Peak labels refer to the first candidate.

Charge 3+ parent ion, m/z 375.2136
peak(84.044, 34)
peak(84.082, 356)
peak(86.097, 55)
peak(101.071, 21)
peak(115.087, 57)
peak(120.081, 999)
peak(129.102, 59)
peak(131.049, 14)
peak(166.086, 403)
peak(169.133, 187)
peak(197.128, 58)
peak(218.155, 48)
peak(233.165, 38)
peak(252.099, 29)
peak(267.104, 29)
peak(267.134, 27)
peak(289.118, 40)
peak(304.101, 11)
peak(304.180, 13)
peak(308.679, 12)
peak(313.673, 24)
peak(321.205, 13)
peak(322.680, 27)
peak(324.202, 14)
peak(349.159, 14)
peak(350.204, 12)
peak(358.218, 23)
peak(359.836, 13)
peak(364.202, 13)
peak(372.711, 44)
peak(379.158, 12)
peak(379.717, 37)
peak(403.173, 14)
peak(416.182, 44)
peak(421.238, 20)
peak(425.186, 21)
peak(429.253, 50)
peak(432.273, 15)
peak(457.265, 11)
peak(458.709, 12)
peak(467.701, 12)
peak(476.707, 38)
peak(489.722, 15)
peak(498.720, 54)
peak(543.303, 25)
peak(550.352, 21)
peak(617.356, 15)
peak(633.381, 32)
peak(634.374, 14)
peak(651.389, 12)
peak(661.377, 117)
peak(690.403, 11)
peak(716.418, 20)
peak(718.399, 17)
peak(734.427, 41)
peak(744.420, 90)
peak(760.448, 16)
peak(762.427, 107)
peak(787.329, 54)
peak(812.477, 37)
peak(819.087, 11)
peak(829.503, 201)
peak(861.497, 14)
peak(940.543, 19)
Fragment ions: imm(Q-NH3) = 84.044, imm(K-NH3) = 84.082, imm(Q) = 101.071, imm(F) = 120.081, y1 = 166.086, int PV-CO = 169.133, int PV = 197.128, y2 = 267.134, b2 = 304.180, b5-NH3^2+ = 322.680, b6^2+ = 379.717, b7^2+ = 429.253, b3 = 432.273, a5 = 633.381, b5 = 661.377, b8-H2O = 940.543
Candidate: RFKTQPVTF 99%
Modified residues: none | Molecular formula: C53H82N14O13 | Mass error: +0.3 ppm | Bonds covered: 6 of 8 | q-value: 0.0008 | Observed mass: 1122.619 Da | Stretches of unproven order: R1-F2, T4-Q5

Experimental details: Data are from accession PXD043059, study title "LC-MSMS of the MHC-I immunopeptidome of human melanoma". Derived from Homo sapiens. Sample details: extract: MHC class I immunoprecipitated peptides. Digestion protocol: none (no protease). What were the spectra measured on? orbitrap.